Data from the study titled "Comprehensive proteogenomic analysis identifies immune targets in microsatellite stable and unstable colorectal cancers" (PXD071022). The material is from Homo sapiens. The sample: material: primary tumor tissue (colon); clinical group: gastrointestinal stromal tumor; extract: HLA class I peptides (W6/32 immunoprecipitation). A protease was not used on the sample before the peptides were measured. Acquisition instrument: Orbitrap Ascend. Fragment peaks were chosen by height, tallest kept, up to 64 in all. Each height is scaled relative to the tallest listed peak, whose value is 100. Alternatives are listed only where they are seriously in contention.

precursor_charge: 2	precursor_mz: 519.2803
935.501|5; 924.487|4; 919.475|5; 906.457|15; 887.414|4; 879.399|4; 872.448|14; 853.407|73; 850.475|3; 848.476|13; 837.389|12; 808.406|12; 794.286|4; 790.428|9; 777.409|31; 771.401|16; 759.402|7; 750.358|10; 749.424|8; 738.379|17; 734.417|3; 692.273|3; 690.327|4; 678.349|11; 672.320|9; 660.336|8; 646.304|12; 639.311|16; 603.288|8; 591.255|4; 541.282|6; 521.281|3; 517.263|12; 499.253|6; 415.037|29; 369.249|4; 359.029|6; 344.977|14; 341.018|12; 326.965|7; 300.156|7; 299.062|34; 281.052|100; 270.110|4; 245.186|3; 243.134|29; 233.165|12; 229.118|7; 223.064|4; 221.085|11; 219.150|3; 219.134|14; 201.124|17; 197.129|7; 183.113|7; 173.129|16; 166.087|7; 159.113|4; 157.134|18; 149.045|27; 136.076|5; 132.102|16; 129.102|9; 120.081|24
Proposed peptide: FIKDSSVEL
Chance of being right: 70%
Lower-ranked matches: KDSSVELFL - 20%
Observed mass: 1036.546 Da
Peak annotations for the first candidate: immonium F at 120.08 | y_1 at 132.10 | a_2 at 233.17 | y_2-H2O at 243.13 | b_6-H2O at 660.34 | b_6 at 678.35 | a_7 at 749.42 | b_7-H2O at 759.40 | b_7 at 777.41 | b_8 at 906.46